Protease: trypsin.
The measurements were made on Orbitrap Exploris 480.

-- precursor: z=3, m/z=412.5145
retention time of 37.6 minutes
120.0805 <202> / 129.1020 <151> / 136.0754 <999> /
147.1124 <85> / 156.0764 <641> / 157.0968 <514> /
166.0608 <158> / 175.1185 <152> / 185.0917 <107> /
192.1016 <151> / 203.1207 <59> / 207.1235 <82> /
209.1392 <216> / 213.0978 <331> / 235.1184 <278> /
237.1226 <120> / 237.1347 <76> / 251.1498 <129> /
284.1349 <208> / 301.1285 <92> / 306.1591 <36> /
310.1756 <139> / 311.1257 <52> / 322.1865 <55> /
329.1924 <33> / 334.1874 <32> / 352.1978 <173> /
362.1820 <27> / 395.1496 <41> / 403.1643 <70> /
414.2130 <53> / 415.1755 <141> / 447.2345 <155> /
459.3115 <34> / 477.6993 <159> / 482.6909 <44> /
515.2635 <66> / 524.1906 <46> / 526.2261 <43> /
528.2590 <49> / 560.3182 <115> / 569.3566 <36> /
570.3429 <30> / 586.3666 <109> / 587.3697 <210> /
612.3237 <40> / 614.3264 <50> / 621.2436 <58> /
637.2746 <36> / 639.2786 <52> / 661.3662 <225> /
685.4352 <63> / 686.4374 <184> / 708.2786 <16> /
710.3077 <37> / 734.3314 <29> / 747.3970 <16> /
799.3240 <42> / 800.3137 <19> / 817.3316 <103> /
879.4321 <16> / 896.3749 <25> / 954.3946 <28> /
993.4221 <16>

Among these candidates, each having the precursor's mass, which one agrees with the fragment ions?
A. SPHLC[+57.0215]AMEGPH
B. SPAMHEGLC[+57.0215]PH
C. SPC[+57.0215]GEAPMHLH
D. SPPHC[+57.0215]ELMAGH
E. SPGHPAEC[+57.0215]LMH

Choose D, SPPHC[+57.0215]ELMAGH. In terms of matched b and y ions, the counts are 3 for A, 3 for B, 3 for C, 11 for D and 3 for E.

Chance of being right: 99%
Assigned peaks:
ion	m/z
y1	156.0764
a2	157.0968
b2	185.0917
y2	213.0978
y3	284.1349
internal PHC[+57.0215]	395.1496
internal C[+57.0215]EL	403.1643
y4	415.1755
y8^2	477.6993
internal PHC[+57.0215]E	524.1906
y9^2	526.2261
y5	528.2590
internal PPHC[+57.0215]E	621.2436
internal PHC[+57.0215]EL	637.2746
b6	708.2786
internal PPHC[+57.0215]EL	734.3314
y7-18	799.3240
y7	817.3316
y8	954.3946